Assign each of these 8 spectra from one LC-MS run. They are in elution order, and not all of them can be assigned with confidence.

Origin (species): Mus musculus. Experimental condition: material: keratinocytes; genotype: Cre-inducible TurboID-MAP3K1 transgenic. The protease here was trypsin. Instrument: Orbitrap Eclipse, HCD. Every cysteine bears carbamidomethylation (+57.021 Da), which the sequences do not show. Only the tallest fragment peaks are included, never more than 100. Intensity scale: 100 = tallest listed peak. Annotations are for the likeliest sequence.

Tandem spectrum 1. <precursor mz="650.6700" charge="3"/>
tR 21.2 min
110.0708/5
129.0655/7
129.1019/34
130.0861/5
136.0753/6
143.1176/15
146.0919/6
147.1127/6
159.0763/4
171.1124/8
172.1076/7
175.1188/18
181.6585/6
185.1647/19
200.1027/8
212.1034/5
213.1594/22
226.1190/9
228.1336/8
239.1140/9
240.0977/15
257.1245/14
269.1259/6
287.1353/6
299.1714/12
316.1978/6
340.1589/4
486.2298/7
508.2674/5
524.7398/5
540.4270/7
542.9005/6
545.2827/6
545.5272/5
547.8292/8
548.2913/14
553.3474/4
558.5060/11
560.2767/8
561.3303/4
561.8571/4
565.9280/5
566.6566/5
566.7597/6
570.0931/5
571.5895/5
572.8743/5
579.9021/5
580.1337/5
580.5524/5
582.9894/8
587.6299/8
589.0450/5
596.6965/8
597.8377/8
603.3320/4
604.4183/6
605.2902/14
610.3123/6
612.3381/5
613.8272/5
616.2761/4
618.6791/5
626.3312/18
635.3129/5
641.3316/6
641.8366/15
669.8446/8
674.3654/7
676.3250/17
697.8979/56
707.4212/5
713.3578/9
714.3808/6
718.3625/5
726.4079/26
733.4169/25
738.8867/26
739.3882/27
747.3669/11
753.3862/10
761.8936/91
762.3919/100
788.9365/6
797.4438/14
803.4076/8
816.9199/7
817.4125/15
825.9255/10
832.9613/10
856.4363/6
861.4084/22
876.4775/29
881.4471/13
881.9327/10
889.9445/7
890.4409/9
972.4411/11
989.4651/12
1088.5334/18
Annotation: nothing assigned
Candidate: unassigned

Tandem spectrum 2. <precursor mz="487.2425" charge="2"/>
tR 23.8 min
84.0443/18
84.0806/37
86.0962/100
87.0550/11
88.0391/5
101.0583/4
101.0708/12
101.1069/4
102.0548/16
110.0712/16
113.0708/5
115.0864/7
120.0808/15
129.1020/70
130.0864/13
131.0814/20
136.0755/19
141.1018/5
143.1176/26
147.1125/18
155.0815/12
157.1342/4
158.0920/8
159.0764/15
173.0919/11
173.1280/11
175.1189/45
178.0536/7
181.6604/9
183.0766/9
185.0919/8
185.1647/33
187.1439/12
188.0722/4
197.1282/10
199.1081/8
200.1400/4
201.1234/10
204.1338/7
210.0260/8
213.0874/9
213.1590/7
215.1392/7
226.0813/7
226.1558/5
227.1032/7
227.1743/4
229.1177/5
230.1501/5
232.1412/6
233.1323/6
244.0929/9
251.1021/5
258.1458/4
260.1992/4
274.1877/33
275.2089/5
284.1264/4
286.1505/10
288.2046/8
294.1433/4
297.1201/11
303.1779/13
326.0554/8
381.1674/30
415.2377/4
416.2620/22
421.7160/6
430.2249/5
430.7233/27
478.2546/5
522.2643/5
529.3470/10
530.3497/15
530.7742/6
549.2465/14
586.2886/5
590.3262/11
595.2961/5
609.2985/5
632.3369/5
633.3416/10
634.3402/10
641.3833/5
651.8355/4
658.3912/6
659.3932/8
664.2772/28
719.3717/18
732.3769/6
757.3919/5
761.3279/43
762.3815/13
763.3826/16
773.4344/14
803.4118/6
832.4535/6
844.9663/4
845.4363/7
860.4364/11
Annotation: 86.10 immonium L/I, 175.12 y1, 761.33 y6, 274.19 y2, 185.16 a2, 381.17 y6^2, 664.28 y5, 549.25 y4, 158.09 y1-17, 213.16 b2, 88.04 immonium D
Candidate: LVPDCDVR (prob. 0.70)

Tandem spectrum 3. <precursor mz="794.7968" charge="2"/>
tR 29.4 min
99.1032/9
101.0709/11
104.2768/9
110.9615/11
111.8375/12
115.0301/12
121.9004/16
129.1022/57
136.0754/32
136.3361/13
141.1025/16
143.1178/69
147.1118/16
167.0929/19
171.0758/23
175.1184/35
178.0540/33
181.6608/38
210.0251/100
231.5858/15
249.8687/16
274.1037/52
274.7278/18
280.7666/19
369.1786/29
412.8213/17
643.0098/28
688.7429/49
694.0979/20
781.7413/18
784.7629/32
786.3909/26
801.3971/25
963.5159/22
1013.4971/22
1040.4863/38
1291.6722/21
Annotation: nothing assigned
Candidate: unidentified

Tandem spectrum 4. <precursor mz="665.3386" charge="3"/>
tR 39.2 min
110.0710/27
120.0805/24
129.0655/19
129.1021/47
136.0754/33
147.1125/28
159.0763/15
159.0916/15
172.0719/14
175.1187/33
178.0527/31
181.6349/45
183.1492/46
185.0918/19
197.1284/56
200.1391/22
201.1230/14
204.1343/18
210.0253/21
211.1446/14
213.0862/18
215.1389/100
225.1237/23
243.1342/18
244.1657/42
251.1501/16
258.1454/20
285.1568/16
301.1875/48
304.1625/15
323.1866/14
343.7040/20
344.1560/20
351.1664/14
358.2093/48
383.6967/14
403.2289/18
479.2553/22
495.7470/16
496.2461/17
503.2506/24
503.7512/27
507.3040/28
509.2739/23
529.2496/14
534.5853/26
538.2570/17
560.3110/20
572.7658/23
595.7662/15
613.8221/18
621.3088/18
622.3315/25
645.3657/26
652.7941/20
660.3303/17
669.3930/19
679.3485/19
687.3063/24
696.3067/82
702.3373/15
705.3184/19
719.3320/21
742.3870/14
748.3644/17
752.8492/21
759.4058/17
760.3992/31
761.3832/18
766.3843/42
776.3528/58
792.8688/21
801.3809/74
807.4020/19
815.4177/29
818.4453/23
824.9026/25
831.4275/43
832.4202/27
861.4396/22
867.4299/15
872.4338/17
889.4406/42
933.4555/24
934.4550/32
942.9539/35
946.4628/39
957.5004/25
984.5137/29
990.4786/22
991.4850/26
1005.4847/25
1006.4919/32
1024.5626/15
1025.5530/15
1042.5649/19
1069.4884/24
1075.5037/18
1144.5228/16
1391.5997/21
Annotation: nothing assigned
Candidate: no confident match

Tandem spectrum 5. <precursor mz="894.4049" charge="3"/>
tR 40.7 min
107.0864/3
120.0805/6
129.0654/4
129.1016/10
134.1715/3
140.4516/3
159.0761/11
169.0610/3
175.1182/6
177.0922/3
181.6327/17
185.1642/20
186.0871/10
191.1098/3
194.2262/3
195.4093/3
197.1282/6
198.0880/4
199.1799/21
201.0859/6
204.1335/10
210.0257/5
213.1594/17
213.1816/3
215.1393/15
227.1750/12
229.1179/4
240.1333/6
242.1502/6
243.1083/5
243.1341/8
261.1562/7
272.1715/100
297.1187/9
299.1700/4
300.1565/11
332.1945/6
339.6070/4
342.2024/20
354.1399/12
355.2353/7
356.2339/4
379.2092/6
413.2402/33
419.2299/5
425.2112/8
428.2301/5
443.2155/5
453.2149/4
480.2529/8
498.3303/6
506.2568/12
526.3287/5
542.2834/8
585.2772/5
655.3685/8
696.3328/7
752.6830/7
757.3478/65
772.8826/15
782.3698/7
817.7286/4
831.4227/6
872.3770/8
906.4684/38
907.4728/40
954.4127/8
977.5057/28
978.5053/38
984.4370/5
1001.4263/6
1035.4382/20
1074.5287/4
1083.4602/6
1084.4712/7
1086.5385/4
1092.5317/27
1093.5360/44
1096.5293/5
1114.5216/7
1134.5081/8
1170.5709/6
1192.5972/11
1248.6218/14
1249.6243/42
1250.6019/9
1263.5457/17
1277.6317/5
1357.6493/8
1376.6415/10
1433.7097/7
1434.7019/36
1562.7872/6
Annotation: nothing assigned
Candidate: no reliable match
Several fragments fit a peptide of similar m/z: IVEAIEVYDPGSEDPR, charge 2, m/z 894.94; its peaks: 175.12 y1, 213.16 b2, 272.17 y2, 342.20 b3, 413.24 b4, 655.37 b6, 757.35 y7, 872.38 y8, 1035.44 y9, 1134.51 y10, 1263.55 y11, 1376.64 y12

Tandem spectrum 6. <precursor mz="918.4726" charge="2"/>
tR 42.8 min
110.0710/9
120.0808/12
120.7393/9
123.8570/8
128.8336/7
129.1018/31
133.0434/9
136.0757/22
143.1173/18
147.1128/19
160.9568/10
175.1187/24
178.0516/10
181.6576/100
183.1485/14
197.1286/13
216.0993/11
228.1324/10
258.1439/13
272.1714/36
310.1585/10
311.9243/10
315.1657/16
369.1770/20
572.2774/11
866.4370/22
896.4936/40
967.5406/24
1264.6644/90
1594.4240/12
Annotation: 1264.66 y12, 896.49 y8, 175.12 y1, 866.44 y16-17^2, 369.18 APAE internal, 315.17 b3, 572.28 b5
Candidate: SLNWAPAEAPPLNTAQR (prob. 0.90)
Calculated monoisotopic mass: 1834.9326 Da
From protein: PAX-interacting protein 1 (Paxip1, Q6NZQ4)

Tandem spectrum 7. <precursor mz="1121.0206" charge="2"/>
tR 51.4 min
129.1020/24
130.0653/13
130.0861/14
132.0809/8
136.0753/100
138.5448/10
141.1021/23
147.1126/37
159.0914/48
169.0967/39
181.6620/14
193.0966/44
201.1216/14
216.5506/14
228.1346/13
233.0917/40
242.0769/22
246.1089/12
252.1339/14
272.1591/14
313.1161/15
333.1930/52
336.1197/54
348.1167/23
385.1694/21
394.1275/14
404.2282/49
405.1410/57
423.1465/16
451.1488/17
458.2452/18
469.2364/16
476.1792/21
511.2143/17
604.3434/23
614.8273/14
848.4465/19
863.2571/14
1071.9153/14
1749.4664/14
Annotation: nothing assigned
Candidate: not identified

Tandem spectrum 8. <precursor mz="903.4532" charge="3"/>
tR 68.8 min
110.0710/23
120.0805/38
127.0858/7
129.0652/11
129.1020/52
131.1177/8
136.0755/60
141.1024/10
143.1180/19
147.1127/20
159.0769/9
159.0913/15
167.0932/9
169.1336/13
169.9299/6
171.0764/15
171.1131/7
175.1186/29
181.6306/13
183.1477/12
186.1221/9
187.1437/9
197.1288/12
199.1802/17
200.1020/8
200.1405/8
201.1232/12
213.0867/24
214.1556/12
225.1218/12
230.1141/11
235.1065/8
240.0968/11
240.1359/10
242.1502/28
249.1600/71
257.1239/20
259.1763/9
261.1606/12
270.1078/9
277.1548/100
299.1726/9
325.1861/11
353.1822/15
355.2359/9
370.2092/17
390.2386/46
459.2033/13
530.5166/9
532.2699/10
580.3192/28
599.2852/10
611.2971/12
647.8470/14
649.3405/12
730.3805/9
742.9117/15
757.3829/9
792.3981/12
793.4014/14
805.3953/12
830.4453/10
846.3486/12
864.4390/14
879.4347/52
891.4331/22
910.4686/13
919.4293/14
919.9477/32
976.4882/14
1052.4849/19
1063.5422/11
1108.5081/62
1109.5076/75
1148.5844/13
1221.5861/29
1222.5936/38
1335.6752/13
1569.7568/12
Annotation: nothing assigned
Candidate: not identified